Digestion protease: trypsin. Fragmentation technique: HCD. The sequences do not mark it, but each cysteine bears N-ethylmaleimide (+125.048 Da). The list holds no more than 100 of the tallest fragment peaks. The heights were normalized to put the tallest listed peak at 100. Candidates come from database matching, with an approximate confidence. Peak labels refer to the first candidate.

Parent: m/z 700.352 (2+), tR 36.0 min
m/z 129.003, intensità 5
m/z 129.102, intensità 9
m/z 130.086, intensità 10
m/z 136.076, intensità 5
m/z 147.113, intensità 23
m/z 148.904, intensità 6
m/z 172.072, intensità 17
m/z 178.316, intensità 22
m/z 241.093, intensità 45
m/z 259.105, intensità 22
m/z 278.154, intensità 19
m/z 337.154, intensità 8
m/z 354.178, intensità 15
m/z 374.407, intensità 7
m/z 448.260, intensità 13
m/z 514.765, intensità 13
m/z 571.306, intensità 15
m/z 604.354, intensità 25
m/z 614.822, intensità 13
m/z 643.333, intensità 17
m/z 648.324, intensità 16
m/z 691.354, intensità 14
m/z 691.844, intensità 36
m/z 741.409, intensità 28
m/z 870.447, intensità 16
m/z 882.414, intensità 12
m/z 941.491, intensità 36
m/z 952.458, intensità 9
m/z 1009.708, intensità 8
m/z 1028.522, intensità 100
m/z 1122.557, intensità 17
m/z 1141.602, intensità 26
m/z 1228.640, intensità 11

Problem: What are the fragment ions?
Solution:
- 147.113: y1
- 278.154: y2
- 448.260: y4
- 604.354: y6
- 741.409: y7
- 870.447: y8
- 941.491: y9
- 1028.522: y10
- 514.765: y10^2+
- 1141.602: y11
- 571.306: y11^2+
- 1228.640: y12
- 614.822: y12^2+
- 643.333: y13^2+
- 172.072: b2
- 259.105: b3
- 952.458: b10
- 1122.557: b12
- 129.102: y1-18
- 130.086: y1-17
- 241.093: b3-18
- 354.178: b4-18
- 691.354: parent-18^2+
- 691.844: parent-17^2+

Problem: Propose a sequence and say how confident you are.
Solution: NGSISAEHGVGIMK [almost certain, 99%]

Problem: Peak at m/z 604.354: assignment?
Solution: The peak at m/z 604.354 is assigned to y6, which represents the last 6 residues (GVGIMK), charge 1+.

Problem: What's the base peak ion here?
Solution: m/z 1028.522 represents y10, namely the last 10 residues (SAEHGVGIMK), charge 1+.